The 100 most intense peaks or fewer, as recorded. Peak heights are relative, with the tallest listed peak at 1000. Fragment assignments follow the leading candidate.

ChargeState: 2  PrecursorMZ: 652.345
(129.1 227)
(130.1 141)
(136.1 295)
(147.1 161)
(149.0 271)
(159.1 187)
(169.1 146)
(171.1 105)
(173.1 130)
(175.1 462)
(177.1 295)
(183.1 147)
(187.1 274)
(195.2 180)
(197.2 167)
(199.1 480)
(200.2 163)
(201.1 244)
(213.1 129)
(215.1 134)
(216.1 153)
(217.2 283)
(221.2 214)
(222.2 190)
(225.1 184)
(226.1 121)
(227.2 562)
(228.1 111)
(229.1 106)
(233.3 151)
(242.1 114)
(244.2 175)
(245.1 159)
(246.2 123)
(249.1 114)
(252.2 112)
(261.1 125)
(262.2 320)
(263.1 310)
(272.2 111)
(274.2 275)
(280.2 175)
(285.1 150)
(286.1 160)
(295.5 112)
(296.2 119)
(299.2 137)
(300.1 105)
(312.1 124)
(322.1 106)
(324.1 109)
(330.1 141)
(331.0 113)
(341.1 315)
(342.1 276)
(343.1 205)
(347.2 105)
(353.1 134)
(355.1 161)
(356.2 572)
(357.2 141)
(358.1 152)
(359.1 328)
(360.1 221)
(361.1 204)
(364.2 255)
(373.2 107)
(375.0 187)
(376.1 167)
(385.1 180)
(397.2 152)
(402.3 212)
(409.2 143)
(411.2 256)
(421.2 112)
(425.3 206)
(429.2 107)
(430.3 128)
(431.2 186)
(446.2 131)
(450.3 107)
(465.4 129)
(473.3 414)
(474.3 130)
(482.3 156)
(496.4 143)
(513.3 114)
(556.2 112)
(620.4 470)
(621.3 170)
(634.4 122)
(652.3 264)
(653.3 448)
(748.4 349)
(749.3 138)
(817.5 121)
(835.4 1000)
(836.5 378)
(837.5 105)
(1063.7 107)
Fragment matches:
mz,ion
175.1,y(1)
274.2,y(2)
402.3,y(3)
473.3,y(4)
620.4,y(5)
748.4,y(6)
835.4,y(7)
225.1,b(2)
356.2,b(3)
817.5,y(7)-H2O
197.2,a(2)
357.2,b(3) iso1
474.3,y(4) iso1
621.3,y(5) iso1
749.3,y(6) iso1
836.5,y(7) iso1
Best match: [-17.0265]-QLMLSQFAQVR (confidence 0.99)
Modified residues: cyclisation to pyroglutamate on the N-terminus | Elemental formula: C58H94N16O16S | Calculated monoisotopic mass: 1302.6754 Da | Explained intensity: 26% | Bonds covered: 9 of 10 | Protein: Ubiquitin-associated domain-containing protein 2 (Ubac2, Q8R1K1) | Protein positions: 253-263 | Species: Mus musculus | Neutral mass: 1302.675 Da | Stretches of unproven order: Q1-L2

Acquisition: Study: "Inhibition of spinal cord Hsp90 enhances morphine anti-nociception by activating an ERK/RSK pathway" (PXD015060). The sample derives from Mus musculus. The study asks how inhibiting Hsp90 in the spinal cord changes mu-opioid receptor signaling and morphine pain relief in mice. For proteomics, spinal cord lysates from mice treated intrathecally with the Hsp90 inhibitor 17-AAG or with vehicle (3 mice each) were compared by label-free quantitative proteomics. Sample conditions: material: spinal cord lysate; extract: SDS-PAGE gel slice, in-gel trypsin digest. Instrument: Orbitrap Fusion Lumos. Fragments were measured at unit resolution, so match them within 0.5 m/z.